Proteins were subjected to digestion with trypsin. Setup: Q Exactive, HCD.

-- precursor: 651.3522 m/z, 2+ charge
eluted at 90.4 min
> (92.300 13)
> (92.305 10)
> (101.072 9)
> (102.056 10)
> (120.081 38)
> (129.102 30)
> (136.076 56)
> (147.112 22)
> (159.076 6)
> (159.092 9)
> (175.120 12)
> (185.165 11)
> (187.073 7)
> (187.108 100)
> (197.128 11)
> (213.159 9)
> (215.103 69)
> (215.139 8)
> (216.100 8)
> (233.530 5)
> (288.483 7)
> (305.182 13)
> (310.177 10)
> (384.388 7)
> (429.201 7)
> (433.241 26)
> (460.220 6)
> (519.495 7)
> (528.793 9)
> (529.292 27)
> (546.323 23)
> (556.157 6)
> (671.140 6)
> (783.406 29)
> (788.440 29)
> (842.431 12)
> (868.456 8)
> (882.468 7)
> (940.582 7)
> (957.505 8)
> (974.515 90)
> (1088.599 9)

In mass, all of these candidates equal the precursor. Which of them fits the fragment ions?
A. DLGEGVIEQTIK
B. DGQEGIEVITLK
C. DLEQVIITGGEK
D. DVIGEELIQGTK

Choice D (DVIGEELIQGTK).

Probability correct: 0.99
Ions assigned: a2 at 187.108, y9 at 974.515, b2 at 215.103, y1-H2O at 129.102, y4 at 433.241, y5 at 546.323, y1 at 147.112, y3 at 305.182, int(VI-CO) at 185.165, b3-H2O at 310.177, E immonium at 102.056, Q immonium at 101.072, int(VI) at 213.159, int(IGEE) at 429.201, int(GE) at 187.073, int(GT) at 159.076